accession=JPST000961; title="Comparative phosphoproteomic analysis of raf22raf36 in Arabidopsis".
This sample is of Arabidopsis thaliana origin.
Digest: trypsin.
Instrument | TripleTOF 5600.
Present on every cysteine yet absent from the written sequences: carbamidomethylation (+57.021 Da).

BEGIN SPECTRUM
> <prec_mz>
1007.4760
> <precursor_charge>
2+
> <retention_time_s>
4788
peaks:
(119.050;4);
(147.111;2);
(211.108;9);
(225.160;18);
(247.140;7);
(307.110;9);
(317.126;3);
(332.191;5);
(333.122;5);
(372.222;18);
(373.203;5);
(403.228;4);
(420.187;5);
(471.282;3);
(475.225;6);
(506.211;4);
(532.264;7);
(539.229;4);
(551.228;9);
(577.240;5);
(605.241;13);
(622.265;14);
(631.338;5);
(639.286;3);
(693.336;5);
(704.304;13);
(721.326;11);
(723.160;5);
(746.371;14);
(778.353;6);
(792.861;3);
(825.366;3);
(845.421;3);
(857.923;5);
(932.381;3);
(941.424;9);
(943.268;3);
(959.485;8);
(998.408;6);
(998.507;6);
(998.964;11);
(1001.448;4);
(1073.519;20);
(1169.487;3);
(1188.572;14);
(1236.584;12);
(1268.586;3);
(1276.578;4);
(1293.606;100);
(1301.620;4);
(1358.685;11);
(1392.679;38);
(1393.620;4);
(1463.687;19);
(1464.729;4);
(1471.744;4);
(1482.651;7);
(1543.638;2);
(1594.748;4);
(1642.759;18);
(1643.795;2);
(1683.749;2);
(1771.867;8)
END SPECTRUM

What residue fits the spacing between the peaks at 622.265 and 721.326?
The gap is 99.061, which matches valine (V), residue mass 99.068.

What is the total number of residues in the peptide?
19 residues long.

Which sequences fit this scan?
AFSNMAVGYNNVDVEAANK - 0.99

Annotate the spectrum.
y1 147.11, int NMA 317.13, y3 332.19, int SNM 333.12, y4 403.23, b4 420.19, y5 532.26, b5 551.23, b6-NH3 605.24, b6 622.27, y6 631.34, a7 693.34, b7-NH3 704.30, b7 721.33, y7 746.37, b8 778.35, y8 845.42, b9 941.42, y9 959.49, prec-NH3++ 998.96, y10 1073.52, b11 1169.49, y11 1236.58, b12 1268.59, y12-NH3 1276.58, y12 1293.61, y13 1392.68, y14 1463.69, b14 1482.65, y15 1594.75